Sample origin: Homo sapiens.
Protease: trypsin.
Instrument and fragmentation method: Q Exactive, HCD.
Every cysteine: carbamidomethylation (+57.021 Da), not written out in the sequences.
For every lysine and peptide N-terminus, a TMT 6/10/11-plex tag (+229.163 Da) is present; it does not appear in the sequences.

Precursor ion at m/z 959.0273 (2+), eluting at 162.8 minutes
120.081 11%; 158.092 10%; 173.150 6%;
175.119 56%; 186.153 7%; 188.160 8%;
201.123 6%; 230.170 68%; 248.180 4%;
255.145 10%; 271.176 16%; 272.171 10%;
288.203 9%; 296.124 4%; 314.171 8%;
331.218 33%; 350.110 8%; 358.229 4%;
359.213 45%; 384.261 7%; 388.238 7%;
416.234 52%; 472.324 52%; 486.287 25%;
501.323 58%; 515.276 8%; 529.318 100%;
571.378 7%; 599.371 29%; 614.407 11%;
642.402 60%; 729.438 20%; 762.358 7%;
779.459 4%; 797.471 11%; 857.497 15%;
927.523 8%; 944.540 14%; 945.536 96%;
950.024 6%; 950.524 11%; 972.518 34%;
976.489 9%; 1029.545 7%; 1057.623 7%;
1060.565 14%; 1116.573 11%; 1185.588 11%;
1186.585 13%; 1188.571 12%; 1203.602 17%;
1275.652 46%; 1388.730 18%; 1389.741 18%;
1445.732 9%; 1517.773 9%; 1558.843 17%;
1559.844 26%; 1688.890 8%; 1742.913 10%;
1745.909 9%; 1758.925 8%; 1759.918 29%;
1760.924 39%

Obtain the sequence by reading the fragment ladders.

Precursor record: m/z 959.0273 | charge 2+ | neutral mass 1916.040 Da.

y series from the C-terminal end, starting value H2O + H+ (19.018):
y1 175.119: +156.101 = R
y2 288.203: +113.084 = L/I
y4 472.324: +184.121 = a gap that fits A + L/I (order open)
y 945.536: +473.212 = a stretch that the mass alone does not identify
y 1060.565: +115.029 = D
y 1275.652: +215.087 = a gap that fits N + T, or Q + S (order open)
y 1388.730: +113.078 = L/I
y 1558.843: +170.113 = a gap that fits A + V, or G + L/I (order open)
Step from the final y ion to the whole peptide (MH+): 358.20 = E with the terminal +229.16

The b ladder begins at 1.007 (a proton) and is read from the N-terminus:
b1 359.213: +358.206 = E with the terminal +229.16
b2 416.234: +57.021 = G
b3 529.318: +113.084 = L/I
b4 642.402: +113.084 = L/I
b5 729.438: +87.036 = S
b6 857.497: +128.059 = Q
b7 972.518: +115.021 = D
b8 1029.545: +57.027 = G
b9 1116.573: +87.028 = S
b10 1203.602: +87.029 = S
b12 1445.732: +242.130 = a gap that fits E + L/I (order open)

That gives EGLLSQDGSS<242.130><184.121>LR; these steps do not settle the rest. L is written for L/I.

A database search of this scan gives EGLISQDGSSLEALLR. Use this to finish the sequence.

242.130 Da is LE, whose residues add up to 242.127.
184.121 Da is AL, whose residues add up to 184.121.
Its calculated mass is 1916.042 Da, and the precursor gives 1916.040.

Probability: 0.99
Ions assigned: 158.092 y1-17 | 175.119 y1 | 201.123 int IS | 230.170 whole tag | 271.176 y2-17 | 288.203 y2 | 314.171 int LEA | 331.218 a1 | 359.213 b1 | 384.261 y3-17 | 388.238 a2 | 416.234 b2 | 472.324 y4 | 501.323 a3 | 529.318 b3 | 614.407 a4 | 642.402 b4 | 729.438 b5 | 857.497 b6 | 927.523 y9-18 | 945.536 y9 | 950.024 p-18^2 | 950.524 p-18^2 isotope | 972.518 b7 | 1029.545 b8 | 1060.565 y10 | 1116.573 b9 | 1185.588 b10-18 | 1186.585 b10-17 | 1203.602 b10 | 1275.652 y12 | 1388.730 y13 | 1389.741 y13 isotope | 1445.732 b12 | 1558.843 y15 | 1559.844 y15 isotope